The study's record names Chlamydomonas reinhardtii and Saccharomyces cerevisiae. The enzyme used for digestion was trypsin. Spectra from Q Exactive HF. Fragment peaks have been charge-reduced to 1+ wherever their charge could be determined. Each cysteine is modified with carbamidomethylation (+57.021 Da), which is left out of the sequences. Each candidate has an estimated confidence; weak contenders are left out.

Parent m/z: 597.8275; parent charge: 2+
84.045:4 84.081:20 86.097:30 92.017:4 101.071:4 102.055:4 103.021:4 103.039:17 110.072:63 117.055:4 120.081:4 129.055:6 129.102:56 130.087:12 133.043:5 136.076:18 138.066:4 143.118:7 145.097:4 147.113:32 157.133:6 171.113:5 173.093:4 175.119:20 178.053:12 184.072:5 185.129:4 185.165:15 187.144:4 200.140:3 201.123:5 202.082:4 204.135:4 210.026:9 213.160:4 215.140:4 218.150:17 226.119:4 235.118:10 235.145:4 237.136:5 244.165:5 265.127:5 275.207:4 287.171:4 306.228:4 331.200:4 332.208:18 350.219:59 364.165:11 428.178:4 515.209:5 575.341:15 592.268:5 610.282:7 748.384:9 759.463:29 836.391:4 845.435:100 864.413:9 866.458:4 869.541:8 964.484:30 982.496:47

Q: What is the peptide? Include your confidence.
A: LVHPSENSIAK
Certainty: 0.99
Runners-up: n/a

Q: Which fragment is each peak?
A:
m/z 147.11: y1 +K
m/z 218.15: y2 +A
m/z 748.38: y7
m/z 845.44: y8 +P
m/z 982.50: y9 +H
m/z 213.16: b2 +LV
m/z 350.22: b3 +H
m/z 129.10: y1-H2O
m/z 130.09: y1-NH3
m/z 200.14: y2-H2O
m/z 201.12: y2-NH3
m/z 964.48: y9-H2O
m/z 332.21: b3-H2O
m/z 185.17: a2
m/z 157.13: internal-IA-CO
m/z 184.07: internal-NS-H2O
m/z 185.13: internal-IA
m/z 202.08: internal-NS
m/z 235.12: internal-HP
m/z 237.14: internal-VH
m/z 428.18: internal-PSEN
m/z 515.21: internal-PSENS
m/z 84.05: immonium E-H2O
m/z 84.08: immonium K-NH3
m/z 86.10: immonium L/I
m/z 102.06: immonium E
m/z 110.07: immonium H

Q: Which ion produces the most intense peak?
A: The signal at m/z 845.435 is annotated y8: the last 8 residues (PSENSIAK), charge 1+.